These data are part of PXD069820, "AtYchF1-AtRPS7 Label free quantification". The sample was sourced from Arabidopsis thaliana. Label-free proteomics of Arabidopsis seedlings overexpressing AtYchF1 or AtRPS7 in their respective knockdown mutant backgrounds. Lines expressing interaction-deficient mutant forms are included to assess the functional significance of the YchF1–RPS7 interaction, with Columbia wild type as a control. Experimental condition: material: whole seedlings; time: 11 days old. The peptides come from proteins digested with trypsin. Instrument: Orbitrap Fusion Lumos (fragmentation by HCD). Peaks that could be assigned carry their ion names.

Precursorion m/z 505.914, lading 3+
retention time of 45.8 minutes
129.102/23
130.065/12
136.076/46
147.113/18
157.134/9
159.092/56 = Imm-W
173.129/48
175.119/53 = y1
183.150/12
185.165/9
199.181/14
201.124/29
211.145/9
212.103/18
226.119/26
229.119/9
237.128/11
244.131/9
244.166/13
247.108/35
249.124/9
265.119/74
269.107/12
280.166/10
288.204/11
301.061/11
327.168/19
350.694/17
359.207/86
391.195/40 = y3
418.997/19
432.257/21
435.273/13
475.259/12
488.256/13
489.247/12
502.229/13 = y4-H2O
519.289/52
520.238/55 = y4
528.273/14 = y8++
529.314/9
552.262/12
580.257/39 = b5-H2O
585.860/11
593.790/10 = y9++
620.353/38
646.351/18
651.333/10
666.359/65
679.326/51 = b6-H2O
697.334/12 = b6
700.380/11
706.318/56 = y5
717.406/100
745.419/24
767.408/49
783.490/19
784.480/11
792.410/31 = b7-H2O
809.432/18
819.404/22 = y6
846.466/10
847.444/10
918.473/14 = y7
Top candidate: ESIMHVLWETDR - very strong
Theoretical neutral mass: 1514.7188 Da; Matched intensity: 29%; Bond coverage: 8 of 11; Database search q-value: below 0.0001; Order not shown by the fragments: E1-I3, T10-D11